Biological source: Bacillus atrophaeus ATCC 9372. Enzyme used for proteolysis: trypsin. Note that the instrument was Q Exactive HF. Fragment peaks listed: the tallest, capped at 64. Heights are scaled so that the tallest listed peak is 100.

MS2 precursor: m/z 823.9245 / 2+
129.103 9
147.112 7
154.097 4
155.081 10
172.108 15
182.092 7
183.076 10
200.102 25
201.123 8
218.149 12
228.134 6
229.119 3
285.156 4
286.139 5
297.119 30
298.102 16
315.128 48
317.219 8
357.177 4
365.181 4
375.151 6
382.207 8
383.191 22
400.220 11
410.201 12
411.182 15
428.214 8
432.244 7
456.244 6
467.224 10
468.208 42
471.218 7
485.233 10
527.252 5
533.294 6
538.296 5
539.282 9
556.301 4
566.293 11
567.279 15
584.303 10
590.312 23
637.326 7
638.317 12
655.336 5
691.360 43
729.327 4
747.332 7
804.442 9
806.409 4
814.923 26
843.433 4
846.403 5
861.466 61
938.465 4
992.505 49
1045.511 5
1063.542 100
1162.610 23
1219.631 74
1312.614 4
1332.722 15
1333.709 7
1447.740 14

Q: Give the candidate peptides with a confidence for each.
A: QADIGVAMGITGTDVAK
How sure: very high

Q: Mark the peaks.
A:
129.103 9 y1-H2O
147.112 7 y1
154.097 4 unknown
155.081 10 unknown
172.108 15 a2
182.092 7 b2-H2O
183.076 10 b2-NH3
200.102 25 b2
201.123 8 y2-NH3
218.149 12 y2
228.134 6 int. GVA
229.119 3 int. DI
285.156 4 unknown
286.139 5 int. DIG
297.119 30 b3-H2O
298.102 16 b3-NH3
315.128 48 b3
317.219 8 y3
357.177 4 int. ADIG
365.181 4 unknown
375.151 6 int. TGTD
382.207 8 unknown
383.191 22 unknown
400.220 11 a4
410.201 12 b4-H2O
411.182 15 b4-NH3
428.214 8 b4
432.244 7 y4
456.244 6 unknown
467.224 10 b5-H2O
468.208 42 b5-NH3
471.218 7 unknown
485.233 10 b5
527.252 5 unknown
533.294 6 y5
538.296 5 unknown
539.282 9 unknown
556.301 4 unknown
566.293 11 b6-H2O
567.279 15 b6-NH3
584.303 10 b6
590.312 23 y6
637.326 7 b7-H2O
638.317 12 b7-NH3
655.336 5 b7
691.360 43 y7
729.327 4 unknown
747.332 7 unknown
804.442 9 y8
806.409 4 unknown
814.923 26 prec-H2O²⁺
843.433 4 unknown
846.403 5 unknown
861.466 61 y9
938.465 4 b10-H2O
992.505 49 y10
1045.511 5 unknown
1063.542 100 y11
1162.610 23 y12
1219.631 74 y13
1312.614 4 b14-H2O
1332.722 15 y14
1333.709 7 unknown
1447.740 14 y15

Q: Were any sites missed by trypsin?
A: None were missed.